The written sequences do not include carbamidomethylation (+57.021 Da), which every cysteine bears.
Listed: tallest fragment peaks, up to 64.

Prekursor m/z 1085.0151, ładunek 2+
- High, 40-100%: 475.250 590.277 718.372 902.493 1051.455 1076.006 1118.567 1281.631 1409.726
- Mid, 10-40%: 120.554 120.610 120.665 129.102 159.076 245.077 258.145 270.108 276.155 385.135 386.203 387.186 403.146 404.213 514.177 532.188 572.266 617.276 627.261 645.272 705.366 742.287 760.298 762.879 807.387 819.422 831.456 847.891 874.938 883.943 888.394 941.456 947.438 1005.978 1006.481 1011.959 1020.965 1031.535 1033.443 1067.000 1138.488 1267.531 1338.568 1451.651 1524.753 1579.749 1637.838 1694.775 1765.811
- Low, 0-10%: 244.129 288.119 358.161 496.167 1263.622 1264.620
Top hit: GTEDELDKYSEALKDAQEK [very high, 99%]
Mods: none
Calculated mass: 2168.0121 Da
Precursor error: +1.6 ppm
Bonds covered: 17 of 18
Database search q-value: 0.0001
Precursor neutral mass: 2168.016 Da
Identified fragments:
- y2, 276.155
- y3, 404.213
- y4, 475.250
- y5, 590.277
- y6, 718.372
- y7, 831.456
- y8, 902.493
- y9, 1031.535
- y10, 1118.567
- y11, 1281.631
- y12, 1409.726
- y12++, 705.366
- y13, 1524.753
- y13++, 762.879
- y14, 1637.838
- y14++, 819.422
- y15++, 883.943
- y16++, 941.456
- y17++, 1005.978
- b2, 159.076
- b3, 288.119
- b4, 403.146
- b5, 532.188
- b6, 645.272
- b7, 760.298
- b8, 888.394
- b9, 1051.455
- b10, 1138.488
- b11, 1267.531
- b12, 1338.568
- b13, 1451.651
- b14, 1579.749
- b15, 1694.775
- b15++, 847.891
- b16, 1765.811
- b17++, 947.438
- b18++, 1011.959
- y1-H2O, 129.102
- y2-H2O, 258.145
- y3-H2O, 386.203
- y3-NH3, 387.186
- y5-H2O, 572.266
- y11-H2O, 1263.622
- y15-H2O++, 874.938
- b3-H2O, 270.108
- b4-H2O, 385.135
- b5-H2O, 514.177
- b6-H2O, 627.261
- b7-H2O, 742.287
- b9-H2O, 1033.443
- a6, 617.276
- precursor-H2O++, 1076.006
- int. DK, 244.129
- int. ED, 245.077
- int. DEL, 358.161
- y17++ 13C, 1006.481
- y11-H2O 13C, 1264.620

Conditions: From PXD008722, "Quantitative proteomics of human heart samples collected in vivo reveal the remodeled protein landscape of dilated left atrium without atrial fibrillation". The sample originates from Homo sapiens. The sample: material: right atrium biopsy; clinical group: mitral valve regurgitation; fraction: 8. The protease here was trypsin. Fragmentation by HCD; spectra measured on Q Exactive.